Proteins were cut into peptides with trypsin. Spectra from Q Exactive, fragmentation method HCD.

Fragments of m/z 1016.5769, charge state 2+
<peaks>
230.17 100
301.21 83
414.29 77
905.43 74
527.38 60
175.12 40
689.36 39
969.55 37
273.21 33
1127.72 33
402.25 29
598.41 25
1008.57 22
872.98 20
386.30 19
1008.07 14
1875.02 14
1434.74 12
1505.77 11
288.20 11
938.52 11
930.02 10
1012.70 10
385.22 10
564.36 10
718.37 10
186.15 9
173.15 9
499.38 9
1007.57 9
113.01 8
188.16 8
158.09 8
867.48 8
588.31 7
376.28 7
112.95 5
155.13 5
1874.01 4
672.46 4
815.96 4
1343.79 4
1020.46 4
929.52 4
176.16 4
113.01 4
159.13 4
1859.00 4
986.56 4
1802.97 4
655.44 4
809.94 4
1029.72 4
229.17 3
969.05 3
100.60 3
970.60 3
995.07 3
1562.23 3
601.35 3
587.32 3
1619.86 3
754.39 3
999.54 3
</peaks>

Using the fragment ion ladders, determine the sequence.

Precursor m/z 1016.5769, charge 2+, neutral mass 2031.139 Da.

The y-ion series, read from the C-terminus, with a start of 19.018 (water plus a proton):
y1 175.12: +156.10 = R
y2 288.20: +113.08 = L/I
y3 402.25: +114.05 = N
y 588.31: +186.06 = a mass that would fit W, or A + D, or E + G
y 689.36: +101.05 = T
y 905.43: +216.07 = a mass that would fit D + T, or E + S
y 1020.46: +115.03 = D
y 1434.74: +414.28 = a mass that would fit G + K(+229.16)
y 1505.77: +71.03 = A
Remaining mass between the last y ion and MH+: 526.38 = a stretch that the mass alone does not identify

b-ion series, N-terminus onward, starting at 1.007 (a proton):
b1 301.21: +300.20 = A with the terminal +229.16
b2 414.29: +113.08 = L/I
b3 527.38: +113.09 = L/I
b4 598.41: +71.03 = A
b5 655.44: +57.03 = G
b6 1012.70: +357.26 = K(+229.16)
b7 1127.72: +115.02 = D
b9 1343.79: +216.07 = a mass that would fit D + T, or E + S

Reading, N- to C-terminus: (+229.16)-ALLAGK(+229.16)D<216.07>T<186.06>NLR (unresolved stretches are given as masses). L = Leu or Ile.

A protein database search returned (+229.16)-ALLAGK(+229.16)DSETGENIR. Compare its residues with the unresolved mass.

- SE: calculated 216.075, observed 216.07
- GE: calculated 186.064, observed 186.06
Its calculated mass is 2031.137 Da, and the precursor gives 2031.139.

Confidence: 99%
Peak labels: y_1-NH3 at 158.09; y_1 at 175.12; tag ion at 230.17; a_1 at 273.21; y_2 at 288.20; b_1 at 301.21; y_3-NH3 at 385.22; a_2 at 386.30; y_3 at 402.25; b_2 at 414.29; a_3 at 499.38; b_3 at 527.38; b_7++ at 564.36; y_5 at 588.31; b_4 at 598.41; int AGK(+229.16)D at 601.35; b_5 at 655.44; y_6 at 689.36; y_13++ at 809.94; b_12++ at 815.96; b_13++ at 872.98; y_8 at 905.43; b_14++ at 929.52; precursor-H2O++ at 1007.57; precursor-NH3++ at 1008.07; precursor-NH3++ isotope at 1008.57; b_6 at 1012.70; y_9 at 1020.46; b_7 at 1127.72; b_9 at 1343.79; y_11 at 1434.74; y_12 at 1505.77